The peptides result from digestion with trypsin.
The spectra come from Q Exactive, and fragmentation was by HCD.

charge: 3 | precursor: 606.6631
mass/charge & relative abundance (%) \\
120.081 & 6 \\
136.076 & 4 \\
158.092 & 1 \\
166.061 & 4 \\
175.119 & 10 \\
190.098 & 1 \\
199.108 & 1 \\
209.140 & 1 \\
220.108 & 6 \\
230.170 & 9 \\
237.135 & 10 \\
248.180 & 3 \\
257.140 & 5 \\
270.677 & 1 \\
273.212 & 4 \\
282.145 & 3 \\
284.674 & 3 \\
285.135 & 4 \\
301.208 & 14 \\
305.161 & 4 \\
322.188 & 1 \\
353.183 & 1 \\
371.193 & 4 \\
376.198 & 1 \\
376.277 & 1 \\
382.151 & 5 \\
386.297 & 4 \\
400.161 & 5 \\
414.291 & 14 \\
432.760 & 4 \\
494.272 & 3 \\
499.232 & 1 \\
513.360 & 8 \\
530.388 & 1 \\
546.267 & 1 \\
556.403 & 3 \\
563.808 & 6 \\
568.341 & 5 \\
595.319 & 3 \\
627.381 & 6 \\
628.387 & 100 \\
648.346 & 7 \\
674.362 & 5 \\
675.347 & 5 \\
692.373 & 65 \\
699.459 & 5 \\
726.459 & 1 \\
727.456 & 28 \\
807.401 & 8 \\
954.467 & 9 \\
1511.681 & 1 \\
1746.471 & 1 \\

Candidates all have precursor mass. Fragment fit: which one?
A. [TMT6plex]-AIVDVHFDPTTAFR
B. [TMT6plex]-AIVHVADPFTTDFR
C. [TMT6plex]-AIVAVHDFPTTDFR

Choice A ([TMT6plex]-AIVDVHFDPTTAFR). Matched ions (b and y): 15 for A, 5 for B and 5 for C.

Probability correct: 0.99
Fragment matches: 175.119: y1, 322.188: y2, 494.272: y4, 595.319: y5, 692.373: y6, 807.401: y7, 954.467: y8, 546.267: y9 2+, 301.208: b1, 414.291: b2, 513.360: b3, 628.387: b4, 727.456: b5, 432.760: b6 2+, 563.808: b8 2+, 158.092: y1-NH3, 305.161: y2-NH3, 376.198: y3-NH3, 674.362: y6-H2O, 675.347: y6-NH3, 273.212: a1, 386.297: a2, 699.459: a5, 199.108: internal PT, 209.140: internal VH-CO, 237.135: internal VH, 257.140: internal HF-CO, 285.135: internal HF, 371.193: internal PTTA, 400.161: internal HFD, 499.232: internal DVHF, 120.081: F immonium, 230.170: cleaved tag